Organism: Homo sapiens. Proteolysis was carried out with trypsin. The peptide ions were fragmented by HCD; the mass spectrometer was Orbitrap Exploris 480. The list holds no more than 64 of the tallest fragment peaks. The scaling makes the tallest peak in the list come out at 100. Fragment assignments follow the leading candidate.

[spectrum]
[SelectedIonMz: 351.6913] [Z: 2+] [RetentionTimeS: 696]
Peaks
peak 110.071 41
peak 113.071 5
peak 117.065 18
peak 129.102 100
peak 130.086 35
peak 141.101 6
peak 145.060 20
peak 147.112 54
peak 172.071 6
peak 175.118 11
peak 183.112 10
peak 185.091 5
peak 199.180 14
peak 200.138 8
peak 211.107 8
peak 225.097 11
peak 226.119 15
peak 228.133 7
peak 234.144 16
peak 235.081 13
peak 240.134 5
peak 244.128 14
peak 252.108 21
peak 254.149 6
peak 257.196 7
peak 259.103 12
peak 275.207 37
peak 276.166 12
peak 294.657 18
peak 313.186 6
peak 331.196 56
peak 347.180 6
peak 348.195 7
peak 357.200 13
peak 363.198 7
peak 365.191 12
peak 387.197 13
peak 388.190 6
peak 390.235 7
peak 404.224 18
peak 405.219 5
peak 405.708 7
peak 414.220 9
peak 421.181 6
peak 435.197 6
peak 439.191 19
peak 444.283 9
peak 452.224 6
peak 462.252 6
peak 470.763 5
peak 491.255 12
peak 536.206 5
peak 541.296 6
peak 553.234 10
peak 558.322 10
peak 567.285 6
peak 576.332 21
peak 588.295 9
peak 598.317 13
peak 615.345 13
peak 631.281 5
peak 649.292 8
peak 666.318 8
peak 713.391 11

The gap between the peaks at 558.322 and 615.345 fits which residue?
The difference is 57.023, which corresponds to glycine (G), residue mass 57.021.

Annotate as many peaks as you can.
147.11: y1, 234.14: y2, 331.20: y3, 444.28: y4, 558.32: y5, 615.35: y6, 145.06: b2, 259.10: b3, 129.10: y1-H2O, 130.09: y1-NH3, 313.19: y3-H2O, 541.30: y5-NH3, 598.32: y6-NH3, 117.07: a2

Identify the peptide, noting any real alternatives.
1. SGNLPSK | firm

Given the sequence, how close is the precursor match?
The error is -3.9 ppm relative to the theoretical m/z of 351.6927.